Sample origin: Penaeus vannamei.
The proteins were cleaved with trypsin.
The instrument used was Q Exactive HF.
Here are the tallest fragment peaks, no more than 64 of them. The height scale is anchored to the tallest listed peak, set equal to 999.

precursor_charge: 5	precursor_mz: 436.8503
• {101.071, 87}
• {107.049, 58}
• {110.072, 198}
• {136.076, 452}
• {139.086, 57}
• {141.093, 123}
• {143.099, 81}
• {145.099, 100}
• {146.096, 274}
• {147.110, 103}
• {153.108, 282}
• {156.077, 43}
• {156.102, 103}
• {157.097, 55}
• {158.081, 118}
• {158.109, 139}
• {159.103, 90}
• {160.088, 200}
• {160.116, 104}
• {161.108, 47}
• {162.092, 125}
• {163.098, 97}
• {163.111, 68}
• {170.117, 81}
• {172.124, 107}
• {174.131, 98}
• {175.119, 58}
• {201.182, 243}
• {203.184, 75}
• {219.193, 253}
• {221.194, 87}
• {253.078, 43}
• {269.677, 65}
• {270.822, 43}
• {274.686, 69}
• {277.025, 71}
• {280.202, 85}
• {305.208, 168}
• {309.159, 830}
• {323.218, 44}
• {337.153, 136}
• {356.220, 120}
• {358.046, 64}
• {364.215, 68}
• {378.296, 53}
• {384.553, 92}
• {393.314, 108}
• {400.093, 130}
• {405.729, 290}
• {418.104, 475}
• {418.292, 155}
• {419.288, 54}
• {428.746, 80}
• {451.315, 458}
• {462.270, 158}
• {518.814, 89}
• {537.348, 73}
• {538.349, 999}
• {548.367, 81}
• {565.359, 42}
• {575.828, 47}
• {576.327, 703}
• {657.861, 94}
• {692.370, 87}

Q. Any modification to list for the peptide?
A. Reportable modification: yes; an iTRAQ 8-plex tag on the N-terminus and an iTRAQ 8-plex tag on K13.

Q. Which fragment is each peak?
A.
451.315  y1
538.349  y2
269.677  y2^2
405.729  b4^2
270.822  b4^3
462.270  b5^2
518.814  b6^2
576.327  b7^2
384.553  b7^3
657.861  b8^2
692.370  b9-H2O^2
101.071  imm. Q
110.072  imm. H
136.076  imm. Y

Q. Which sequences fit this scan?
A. [iTRAQ8plex]-HRPDLLDYSQLSK[iTRAQ8plex]
Estimated probability: 0.99
Competing matches: none found

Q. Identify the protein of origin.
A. Putative alpha-actinin, sarcomeric isoform X2 (C7M84_004825, A0A423TJG5), residues 65 to 77.

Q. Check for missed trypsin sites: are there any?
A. Count: 0.

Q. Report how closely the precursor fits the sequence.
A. Theoretical m/z 436.8515; mass error -2.7 ppm.

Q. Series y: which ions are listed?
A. y1 and y2.